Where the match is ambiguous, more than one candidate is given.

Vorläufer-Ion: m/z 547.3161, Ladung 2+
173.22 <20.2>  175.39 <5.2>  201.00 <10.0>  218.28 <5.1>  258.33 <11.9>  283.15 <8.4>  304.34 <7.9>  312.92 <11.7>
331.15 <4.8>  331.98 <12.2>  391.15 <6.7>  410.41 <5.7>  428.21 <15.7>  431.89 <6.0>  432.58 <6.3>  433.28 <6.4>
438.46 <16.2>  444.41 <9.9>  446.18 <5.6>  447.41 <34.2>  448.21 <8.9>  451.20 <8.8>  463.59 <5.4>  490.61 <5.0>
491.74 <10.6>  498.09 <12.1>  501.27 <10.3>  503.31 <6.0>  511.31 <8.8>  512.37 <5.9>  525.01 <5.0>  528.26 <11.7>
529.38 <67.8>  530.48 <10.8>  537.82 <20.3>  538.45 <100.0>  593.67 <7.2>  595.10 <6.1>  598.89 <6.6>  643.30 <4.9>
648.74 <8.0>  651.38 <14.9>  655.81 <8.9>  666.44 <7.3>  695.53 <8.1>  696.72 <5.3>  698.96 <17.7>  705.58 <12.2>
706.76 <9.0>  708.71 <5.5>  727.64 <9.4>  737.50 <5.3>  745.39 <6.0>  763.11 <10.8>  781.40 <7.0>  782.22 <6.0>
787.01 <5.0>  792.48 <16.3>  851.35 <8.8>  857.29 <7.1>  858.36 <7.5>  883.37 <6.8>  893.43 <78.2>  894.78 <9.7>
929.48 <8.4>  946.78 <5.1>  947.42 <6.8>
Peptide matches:
1) SITSGFGILAK | 99%
Calculated mass: 1092.6179 Da; Intensity explained: 42%; Cleavages seen: 9 of 10; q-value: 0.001; Neutral mass: 1092.618 Da; Residues the ladder does not order: S1-I2
Fragment matches: {"a2": 173.22, "b2": 201.00, "y2": 218.28, "y3": 331.15, "b5-H2O": 428.21, "y4": 444.41, "b5": 446.18, "y9++": 447.41, "y5": 501.27, "prec-H2O++": 538.45, "y7": 705.58, "b8-H2O": 745.39, "y8": 792.48, "b9-H2O": 858.36, "y9": 893.43, "b10-H2O": 929.48, "b10": 947.42}

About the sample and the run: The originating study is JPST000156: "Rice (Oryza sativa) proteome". Material from Oryza sativa was analysed. Sample conditions: material: undifferentiated cultured cells; extract: tryptic digest. Protein cleavage by trypsin. Data were collected on LTQ Orbitrap. Low-resolution MS/MS; allow 0.5 m/z on fragment masses.